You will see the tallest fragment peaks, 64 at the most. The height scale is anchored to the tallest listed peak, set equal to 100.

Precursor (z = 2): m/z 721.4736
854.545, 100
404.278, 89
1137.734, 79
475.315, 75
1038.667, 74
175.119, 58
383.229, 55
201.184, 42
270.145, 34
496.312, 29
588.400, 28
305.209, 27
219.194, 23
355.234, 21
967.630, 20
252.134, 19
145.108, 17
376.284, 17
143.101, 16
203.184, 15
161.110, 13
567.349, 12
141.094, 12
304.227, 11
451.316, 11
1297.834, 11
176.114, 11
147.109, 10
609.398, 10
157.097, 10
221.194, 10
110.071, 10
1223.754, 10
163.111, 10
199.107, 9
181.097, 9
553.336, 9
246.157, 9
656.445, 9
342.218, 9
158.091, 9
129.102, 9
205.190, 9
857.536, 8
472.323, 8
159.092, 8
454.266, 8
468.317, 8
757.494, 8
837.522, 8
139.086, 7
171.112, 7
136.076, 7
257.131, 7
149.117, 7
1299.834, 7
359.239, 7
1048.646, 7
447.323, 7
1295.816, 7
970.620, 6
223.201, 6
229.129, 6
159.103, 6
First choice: [iTRAQ8plex]-VAIPTAIILAR (prob. 99%)
Mods: an iTRAQ 8-plex tag on the N-terminus | Chemical formula: C60[13C]7H120N17[15N]O16 | Theoretical neutral mass: 1440.9335 Da | Mass error: -0.6 ppm | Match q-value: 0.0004 | Measured neutral mass: 1440.933 Da
Fragment annotation:
854.545, 100 (y8)
404.278, 89 (b1)
1137.734, 79 (?)
475.315, 75 (b2)
1038.667, 74 (y10)
175.119, 58 (y1)
383.229, 55 (AIPT internal)
201.184, 42 (?)
270.145, 34 (PTA internal)
496.312, 29 (PTAII internal)
588.400, 28 (b3)
305.209, 27 (?)
219.194, 23 (?)
355.234, 21 (?)
967.630, 20 (y9)
252.134, 19 (PTA-18 internal)
145.108, 17 (?)
376.284, 17 (a1)
143.101, 16 (?)
203.184, 15 (?)
161.110, 13 (?)
567.349, 12 (?)
141.094, 12 (?)
304.227, 11 (?)
451.316, 11 (?)
1297.834, 11 (?)
176.114, 11 (?)
147.109, 10 (?)
609.398, 10 (PTAIIL internal)
157.097, 10 (?)
221.194, 10 (?)
110.071, 10 (?)
1223.754, 10 (?)
163.111, 10 (?)
199.107, 9 (PT internal)
181.097, 9 (PT-18 internal)
553.336, 9 (?)
246.157, 9 (y2)
656.445, 9 (y6)
342.218, 9 (y3-17)
158.091, 9 (y1-17)
129.102, 9 (?)
205.190, 9 (?)
857.536, 8 (b6)
472.323, 8 (y4)
159.092, 8 (?)
454.266, 8 (?)
468.317, 8 (?)
757.494, 8 (y7)
837.522, 8 (y8-17)
139.086, 7 (?)
171.112, 7 (PT-28 internal)
136.076, 7 (?)
257.131, 7 (?)
149.117, 7 (?)
1299.834, 7 (?)
359.239, 7 (y3)
1048.646, 7 (?)
447.323, 7 (a2)
1295.816, 7 (?)
970.620, 6 (b7)
223.201, 6 (?)
229.129, 6 (y2-17)
159.103, 6 (?)

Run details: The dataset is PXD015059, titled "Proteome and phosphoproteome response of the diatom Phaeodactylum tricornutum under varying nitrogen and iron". Sample organism: Phaeodactylum tricornutum. Recorded for this sample: material: cells. Protease for the digest: trypsin. Acquired on LTQ Orbitrap Velos.